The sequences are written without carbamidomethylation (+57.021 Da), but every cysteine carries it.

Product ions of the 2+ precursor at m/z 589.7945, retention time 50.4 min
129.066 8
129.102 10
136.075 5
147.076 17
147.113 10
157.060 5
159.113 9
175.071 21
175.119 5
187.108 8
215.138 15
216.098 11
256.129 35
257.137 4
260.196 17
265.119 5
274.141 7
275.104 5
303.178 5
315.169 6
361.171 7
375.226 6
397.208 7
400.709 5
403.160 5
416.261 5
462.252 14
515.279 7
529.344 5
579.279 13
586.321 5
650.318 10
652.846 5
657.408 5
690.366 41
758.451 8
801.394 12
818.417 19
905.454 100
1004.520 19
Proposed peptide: SSVSQVESDLK [confident]
PTMs: none
Elemental formula: C48H83N13O21
Calculated monoisotopic mass: 1177.5826 Da
Precursor error: -7.0 ppm
Backbone bonds with an ion: 8 of 10
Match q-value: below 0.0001
Annotated peaks:
129.102	y1-H2O
147.076	a2
147.113	y1
157.060	b2-H2O
159.113	SV-CO internal
175.071	b2
187.108	SV internal
216.098	SQ internal
256.129	b3-H2O
260.196	y2
274.141	b3
361.171	b4
375.226	y3
400.709	y7-H2O++
462.252	y4
690.366	y6
801.394	y7-NH3
818.417	y7
905.454	y8
1004.520	y9

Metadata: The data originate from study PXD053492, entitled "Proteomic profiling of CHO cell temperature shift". The biological source of the sample is Cricetulus griseus. Recorded for this sample: strain: CHO-K1 (monoclonal antibody producing); material: cells; medium: SFM-II; treatment: temperature shift to 31 °C. Digest: trypsin. MS2 spectra: HCD, acquired on Orbitrap Eclipse.